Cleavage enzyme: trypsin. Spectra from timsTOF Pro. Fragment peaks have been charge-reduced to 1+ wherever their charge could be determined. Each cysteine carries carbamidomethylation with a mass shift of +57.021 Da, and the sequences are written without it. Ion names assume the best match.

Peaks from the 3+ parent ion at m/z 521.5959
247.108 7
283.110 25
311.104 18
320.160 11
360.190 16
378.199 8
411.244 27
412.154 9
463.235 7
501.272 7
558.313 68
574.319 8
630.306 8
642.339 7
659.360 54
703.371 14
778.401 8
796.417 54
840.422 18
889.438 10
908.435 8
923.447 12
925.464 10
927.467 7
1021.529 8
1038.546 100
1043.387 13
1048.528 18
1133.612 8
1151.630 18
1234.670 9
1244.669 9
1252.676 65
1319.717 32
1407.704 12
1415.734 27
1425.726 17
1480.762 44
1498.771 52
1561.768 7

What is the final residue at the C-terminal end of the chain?
Arginine (R).

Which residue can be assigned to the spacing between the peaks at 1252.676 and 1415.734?
Here the gap is 163.058, a match for tyrosine (Y) with its residue mass of 163.063.

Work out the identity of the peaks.
247.108 = b2-CH4SO, 283.110 = a2, 311.104 = b2, 360.190 = YTI-H2O internal, 378.199 = YTI internal, 411.244 = y3, 412.154 = b3, 463.235 = y7²⁺, 558.313 = y4, 574.319 = b5-CH4SO, 642.339 = y5-NH3, 659.360 = y5, 778.401 = y6-H2O, 796.417 = y6, 840.422 = b7-CH4SO, 908.435 = y7-NH3, 925.464 = y7, 1021.529 = y8-NH3, 1038.546 = y8, 1133.612 = y9-H2O, 1151.630 = y9, 1234.670 = y10-H2O, 1252.676 = y10, 1415.734 = y11

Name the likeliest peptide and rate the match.
M(+15.99)YTILEHTFHVR (very high, 99%)

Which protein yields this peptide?
Glycine--tRNA ligase (Gars1, Q9CZD3), residues 575 to 586.

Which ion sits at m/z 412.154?
For m/z 412.154, the assignment is b3: the first 3 residues (MYT), charge 1+.